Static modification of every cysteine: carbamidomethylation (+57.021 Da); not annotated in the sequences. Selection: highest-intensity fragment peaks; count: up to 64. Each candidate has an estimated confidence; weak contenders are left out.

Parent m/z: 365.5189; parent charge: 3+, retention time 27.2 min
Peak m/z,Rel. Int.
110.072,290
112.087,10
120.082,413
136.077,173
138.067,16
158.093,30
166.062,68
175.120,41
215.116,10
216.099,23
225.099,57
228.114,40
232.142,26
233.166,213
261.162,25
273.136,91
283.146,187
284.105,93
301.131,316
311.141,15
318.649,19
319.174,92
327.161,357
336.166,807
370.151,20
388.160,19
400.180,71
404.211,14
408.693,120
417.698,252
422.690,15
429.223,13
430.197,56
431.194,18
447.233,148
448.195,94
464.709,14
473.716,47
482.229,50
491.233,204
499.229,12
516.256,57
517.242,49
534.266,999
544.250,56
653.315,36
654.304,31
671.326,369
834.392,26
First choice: LFYHSQSGR, 99%
Mods: none
Calculated monoisotopic mass: 1093.5305 Da
Share of listed intensity explained: 89%
From protein: Interleukin-36 alpha (IL36A, Q9UHA7)
Peak labels:
110.07: immonium H
112.09: immonium R-NH3
120.08: immonium F
136.08: immonium Y
158.09: y1-NH3
175.12: y1
215.12: y2-NH3
216.10: internal SQ
225.10: internal HS
232.14: y2
233.17: a2
261.16: b2
273.14: internal YH-CO
283.15: internal FY-CO
301.13: internal YH
311.14: internal FY
319.17: y3
327.16: y6-H2O^2+
336.17: y6^2+
408.69: y7-H2O^2+
417.70: y7^2+
429.22: y4-H2O
447.23: y4
482.23: y8-H2O^2+
491.23: y8^2+
516.26: y5-H2O
517.24: y5-NH3
534.27: y5
653.32: y6-H2O
654.30: y6-NH3
671.33: y6
834.39: y7

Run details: Organism: Homo sapiens. Fragmentation was done with HCD.